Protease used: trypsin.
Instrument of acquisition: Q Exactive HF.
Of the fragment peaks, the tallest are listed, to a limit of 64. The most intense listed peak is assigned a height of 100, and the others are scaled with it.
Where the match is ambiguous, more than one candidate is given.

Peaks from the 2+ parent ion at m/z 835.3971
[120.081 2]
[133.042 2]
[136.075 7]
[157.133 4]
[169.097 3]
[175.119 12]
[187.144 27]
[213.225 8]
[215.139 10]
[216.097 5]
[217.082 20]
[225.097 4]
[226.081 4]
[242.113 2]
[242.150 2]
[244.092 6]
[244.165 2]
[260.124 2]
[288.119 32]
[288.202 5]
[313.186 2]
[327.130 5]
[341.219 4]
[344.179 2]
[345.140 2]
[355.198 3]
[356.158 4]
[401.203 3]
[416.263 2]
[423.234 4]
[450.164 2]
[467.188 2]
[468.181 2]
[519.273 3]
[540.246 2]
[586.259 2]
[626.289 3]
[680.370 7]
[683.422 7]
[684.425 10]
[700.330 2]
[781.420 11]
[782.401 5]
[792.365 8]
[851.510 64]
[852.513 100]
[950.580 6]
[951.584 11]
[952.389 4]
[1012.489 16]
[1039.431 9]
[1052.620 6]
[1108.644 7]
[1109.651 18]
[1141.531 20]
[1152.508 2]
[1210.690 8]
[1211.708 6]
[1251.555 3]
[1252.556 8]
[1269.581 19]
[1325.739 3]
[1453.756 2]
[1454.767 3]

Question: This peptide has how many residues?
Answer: Length: 15 residues.

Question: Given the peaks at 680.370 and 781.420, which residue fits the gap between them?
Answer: A gap of 101.050 fits threonine (T), residue mass 101.048.

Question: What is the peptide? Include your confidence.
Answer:
#1 TDAIQEC[Carbamidomethyl]ATGTVFTR (near certain)

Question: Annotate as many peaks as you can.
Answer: 288.119 -> b(3), 1141.531 -> y(10), 217.082 -> b(2), 1269.581 -> y(11), 1012.489 -> y(9), 175.119 -> y(1), 781.420 -> y(7), 1252.556 -> y(11)-NH3, 680.370 -> y(6), 423.234 -> y(3), 401.203 -> b(4), 626.289 -> y(11)-H2O++, 260.124 -> a(3), 120.081 -> Imm-F, 313.186 -> int. AIQ, 133.042 -> Imm-C(cam)

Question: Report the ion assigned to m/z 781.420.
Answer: The ion observed at m/z 781.420 is y(7). It represents the last 7 residues (TGTVFTR), charge 1+.

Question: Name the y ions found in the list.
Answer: y1, y3, y6, y7, y9, y10 and y11.

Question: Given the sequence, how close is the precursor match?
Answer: +1.1 ppm, based on a calculated m/z of 835.3961.